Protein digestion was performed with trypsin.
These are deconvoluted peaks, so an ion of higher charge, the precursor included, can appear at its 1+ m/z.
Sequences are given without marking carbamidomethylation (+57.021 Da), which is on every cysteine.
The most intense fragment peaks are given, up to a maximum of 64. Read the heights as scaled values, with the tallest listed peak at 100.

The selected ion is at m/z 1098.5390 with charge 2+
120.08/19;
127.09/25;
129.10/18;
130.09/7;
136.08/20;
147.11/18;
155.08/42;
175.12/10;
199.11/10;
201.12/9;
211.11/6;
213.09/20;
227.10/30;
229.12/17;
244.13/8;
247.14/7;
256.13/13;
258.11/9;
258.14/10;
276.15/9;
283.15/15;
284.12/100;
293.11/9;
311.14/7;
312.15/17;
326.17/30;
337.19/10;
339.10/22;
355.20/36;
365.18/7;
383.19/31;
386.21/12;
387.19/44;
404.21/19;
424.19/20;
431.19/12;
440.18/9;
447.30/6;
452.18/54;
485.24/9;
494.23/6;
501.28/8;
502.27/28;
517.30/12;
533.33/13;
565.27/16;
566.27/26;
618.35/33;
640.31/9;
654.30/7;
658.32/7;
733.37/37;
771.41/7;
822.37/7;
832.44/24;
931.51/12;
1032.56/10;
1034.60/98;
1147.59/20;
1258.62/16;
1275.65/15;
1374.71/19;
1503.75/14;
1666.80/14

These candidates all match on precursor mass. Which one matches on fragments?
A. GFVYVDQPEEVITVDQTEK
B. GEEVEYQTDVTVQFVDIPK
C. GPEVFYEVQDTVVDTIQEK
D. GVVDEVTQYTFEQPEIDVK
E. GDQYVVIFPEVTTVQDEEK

GPEVFYEVQDTVVDTIQEK, labeled C.

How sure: very high
What each peak is:
120.08 F immonium
127.09 a2
129.10 y1-18
130.09 y1-17
136.08 Y immonium
147.11 y1
155.08 b2
199.11 internal-PE-28
201.12 internal-TV
211.11 internal-EV-18
227.10 internal-PE
229.12 internal-EV
247.14 internal-VF
256.13 a3
258.11 internal-QE
258.14 y2-18
276.15 y2
283.15 internal-FY-28
284.12 b3
293.11 internal-YE
311.14 internal-FY
326.17 internal-PEV
355.20 a4
365.18 b4-18
383.19 b4
386.21 y3-18
387.19 y3-17
404.21 y3
440.18 internal-FYE
517.30 y4
618.35 y5
733.37 y6
822.37 b7
832.44 y7
931.51 y8
1032.56 y9
1147.59 y10
1258.62 y11-17
1275.65 y11
1374.71 y12
1503.75 y13
1666.80 y14